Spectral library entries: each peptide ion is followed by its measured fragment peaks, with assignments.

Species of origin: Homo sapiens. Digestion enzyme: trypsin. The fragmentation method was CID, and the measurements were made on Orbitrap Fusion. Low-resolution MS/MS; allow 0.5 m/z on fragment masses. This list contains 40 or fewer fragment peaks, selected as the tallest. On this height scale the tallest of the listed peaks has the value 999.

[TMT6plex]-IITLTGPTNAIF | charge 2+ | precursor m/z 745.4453
279.13 17 y2
343.26 21 b1
376.17 13
456.24 43 b2
557.30 16
561.79 11
570.67 14
597.74 50
606.42 747
607.78 25
640.26 18
648.97 35
654.50 168
662.91 999
664.05 49
665.01 13
670.35 76 b4
693.43 10
707.93 12
719.38 47 y7
720.88 17
728.16 10
730.43 11
733.75 11
736.47 82 parent-H2O++
737.33 13
738.15 14
771.43 56 b5
820.40 40 y8
828.36 14
933.63 12
1026.85 11
1034.68 45 y10
1140.71 16 b9
1147.64 21 y11
1211.75 57 b10
Estimated confidence: almost certain, 99%